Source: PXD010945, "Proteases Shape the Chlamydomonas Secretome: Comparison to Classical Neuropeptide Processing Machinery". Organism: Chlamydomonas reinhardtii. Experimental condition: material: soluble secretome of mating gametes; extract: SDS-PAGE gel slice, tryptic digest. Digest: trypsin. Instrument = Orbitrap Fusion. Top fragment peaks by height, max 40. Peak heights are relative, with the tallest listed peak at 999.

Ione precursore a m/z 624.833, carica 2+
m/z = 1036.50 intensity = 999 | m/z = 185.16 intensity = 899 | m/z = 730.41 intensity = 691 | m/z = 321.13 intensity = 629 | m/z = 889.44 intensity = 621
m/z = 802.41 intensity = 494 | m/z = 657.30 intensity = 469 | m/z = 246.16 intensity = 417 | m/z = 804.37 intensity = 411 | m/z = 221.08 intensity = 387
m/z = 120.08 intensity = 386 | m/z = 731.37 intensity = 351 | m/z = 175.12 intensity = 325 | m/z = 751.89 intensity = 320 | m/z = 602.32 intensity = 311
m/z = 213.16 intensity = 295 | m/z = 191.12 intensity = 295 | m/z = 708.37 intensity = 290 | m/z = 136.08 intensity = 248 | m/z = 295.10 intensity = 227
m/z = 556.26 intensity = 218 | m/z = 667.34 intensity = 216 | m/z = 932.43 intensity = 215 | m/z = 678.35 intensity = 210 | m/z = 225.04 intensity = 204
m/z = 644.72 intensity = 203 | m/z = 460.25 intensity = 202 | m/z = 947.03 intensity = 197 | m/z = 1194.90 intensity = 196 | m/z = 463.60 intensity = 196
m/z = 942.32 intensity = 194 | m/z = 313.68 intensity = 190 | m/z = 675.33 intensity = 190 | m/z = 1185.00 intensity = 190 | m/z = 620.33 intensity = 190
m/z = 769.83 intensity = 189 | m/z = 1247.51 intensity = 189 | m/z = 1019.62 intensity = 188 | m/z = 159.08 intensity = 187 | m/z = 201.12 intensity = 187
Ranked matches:
- VIFSAEQIDAR - almost certain, 99%
PTMs: none; Calculated monoisotopic mass: 1247.6510 Da; Intensity explained: 39%; Bond coverage: 7 of 10; Protein match: Hypoxanthine phosphoribosyltransferase (CHLRE_08g358900v5, A0A2K3DGA9); Residues: 65-75; Neutral mass: 1247.651 Da
Marked peaks:
175.12,y1
246.16,y2
602.32,y5
731.37,y6
802.41,y7
889.44,y8
1036.50,y9
213.16,b2
185.16,a2
120.08,immonium F